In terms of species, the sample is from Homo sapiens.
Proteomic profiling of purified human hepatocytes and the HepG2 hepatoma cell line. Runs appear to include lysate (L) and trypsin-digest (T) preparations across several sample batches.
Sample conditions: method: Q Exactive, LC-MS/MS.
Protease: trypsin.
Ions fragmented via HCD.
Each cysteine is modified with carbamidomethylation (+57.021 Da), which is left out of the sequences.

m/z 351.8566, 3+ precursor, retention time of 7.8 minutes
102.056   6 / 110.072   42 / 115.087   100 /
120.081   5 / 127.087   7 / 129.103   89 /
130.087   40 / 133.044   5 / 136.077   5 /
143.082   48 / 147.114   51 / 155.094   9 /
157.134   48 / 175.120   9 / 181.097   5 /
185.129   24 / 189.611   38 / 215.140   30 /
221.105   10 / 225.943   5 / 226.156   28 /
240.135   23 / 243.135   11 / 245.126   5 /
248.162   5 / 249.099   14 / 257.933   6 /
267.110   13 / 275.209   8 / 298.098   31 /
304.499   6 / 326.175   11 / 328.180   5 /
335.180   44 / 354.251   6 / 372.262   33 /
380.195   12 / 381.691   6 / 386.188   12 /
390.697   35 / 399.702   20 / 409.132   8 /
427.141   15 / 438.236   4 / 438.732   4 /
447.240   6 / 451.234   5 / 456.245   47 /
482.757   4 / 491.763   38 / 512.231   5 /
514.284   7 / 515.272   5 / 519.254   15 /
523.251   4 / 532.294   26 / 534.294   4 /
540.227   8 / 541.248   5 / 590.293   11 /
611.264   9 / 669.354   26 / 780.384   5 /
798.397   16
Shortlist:
1) AALQ[+0.9840]HCPKK: 0.99
Mods: deamidation on Q4
Elemental formula: C45H76N14O13S
Mass error: +4.0 ppm
Explained intensity: 76%
Backbone bonds with an ion: 8 of 8
Species: Homo sapiens
Order taken from the database: none
Fragment assignments:
115.087,a2
129.103,y1-H2O
147.114,y1
143.082,b2
157.134,AL-CO internal
456.245,y7++
335.180,y5++
110.072,imm. H
130.087,y1-NH3
491.763,y8++
372.262,y3
298.098,HC internal
215.140,LQ[+0.9840]-CO internal
226.156,PK internal
669.354,y5
532.294,y4
185.129,AL internal
399.702,y6++
798.397,y6
427.141,Q[+0.9840]HC internal
267.110,Q[+0.9840]H internal
386.188,CPK internal
380.195,LQ[+0.9840]H internal
243.135,LQ[+0.9840] internal
275.209,y2
540.227,LQ[+0.9840]HC internal
514.284,y4-H2O
304.499,y7+++
354.251,y3-H2O
515.272,y4-NH3
133.044,imm. C(cam)
451.234,ALQ[+0.9840]H internal
328.180,y8+++
523.251,HCPK internal